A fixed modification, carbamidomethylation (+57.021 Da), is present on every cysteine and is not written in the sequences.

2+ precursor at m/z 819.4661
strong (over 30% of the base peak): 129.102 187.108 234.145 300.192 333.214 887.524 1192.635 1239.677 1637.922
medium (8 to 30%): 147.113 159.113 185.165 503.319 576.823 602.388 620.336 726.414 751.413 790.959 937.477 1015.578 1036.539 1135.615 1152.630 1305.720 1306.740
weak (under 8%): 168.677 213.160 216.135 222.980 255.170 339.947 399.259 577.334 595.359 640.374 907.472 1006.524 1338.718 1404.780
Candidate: SVLVSHQGEVVGIVSK [confident]
Mods: none
Calculated mass: 1636.9148 Da
Intensity explained: 92%
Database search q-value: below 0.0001
From protein: CBS and Zinc Finger C2H2 domain-containing membrane protein (NVIE_015130, A0A060HJR3)
Residues: 46-61
Organism: Nitrososphaera viennensis
Order not shown by the fragments: S1-V2, G8-E9
Peak identities:
y1-H2O 129.102
y1 147.113
a2 159.113
internal VL-CO 185.165
b2 187.108
internal VL 213.160
y2-H2O 216.135
y2 234.145
b3 300.192
y3 333.214
b4 399.259
y5 503.319
y11++ 576.823
y6 602.388
y12++ 620.336
y14++ 726.414
b7 751.413
y9 887.524
b9 937.477
y10 1015.578
b10 1036.539
b11 1135.615
y11 1152.630
b12 1192.635
y12 1239.677
b13 1305.720
b14 1404.780
prec 1637.922

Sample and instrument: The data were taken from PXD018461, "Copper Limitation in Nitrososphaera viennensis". The material is from Nitrososphaera viennensis EN76. Experimental condition: strain: EN76; material: cells; treatment: copper limitation (TETA chelator); time: 13 days; extract: TRIzol protein extract. Protein digestion was performed with trypsin. The instrument in this experiment was Q Exactive Plus. Peaks come from MaxQuant's processed lists, in which most multiply charged fragments are given as 1+.